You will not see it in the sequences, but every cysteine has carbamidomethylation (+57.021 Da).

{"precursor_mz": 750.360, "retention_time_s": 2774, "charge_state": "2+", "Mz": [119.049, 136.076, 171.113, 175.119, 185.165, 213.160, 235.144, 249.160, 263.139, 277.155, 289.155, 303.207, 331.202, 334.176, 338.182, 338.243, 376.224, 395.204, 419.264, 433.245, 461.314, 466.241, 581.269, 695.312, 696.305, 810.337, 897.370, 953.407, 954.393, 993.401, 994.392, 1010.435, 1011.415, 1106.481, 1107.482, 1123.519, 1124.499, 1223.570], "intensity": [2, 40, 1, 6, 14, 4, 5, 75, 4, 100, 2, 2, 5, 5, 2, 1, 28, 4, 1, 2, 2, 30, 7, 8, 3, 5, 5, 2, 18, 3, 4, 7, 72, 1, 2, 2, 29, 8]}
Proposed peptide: LYVIGGSN(deam)NDAGYR (75%); alternatively LYVIGGSNN(deam)DAGYR (20%)
These differ only in where the modification sits.
Protein match: Kelch-like protein 22 (KLHL22, Q53GT1)
Residues: 495-508
Species: Homo sapiens
Ions assigned for the first candidate:
136.076  immonium Y
171.113  int IG
175.119  y1
185.165  int VI-CO
213.160  int VI
235.144  int YV-CO
249.160  a2
263.139  int YV
277.155  b2
338.182  y2
376.224  b3
395.204  y3
433.245  int YVIG
466.241  y4
581.269  y5
695.312  y6
810.337  y7
897.370  y8
954.393  y9
993.401  y10-H2O
994.392  y10-NH3
1011.415  y10
1106.481  y11-H2O
1107.482  y11-NH3
1124.499  y11
1223.570  y12

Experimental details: Biological source: Homo sapiens. The sample was digested using trypsin. Precursors were fragmented using HCD.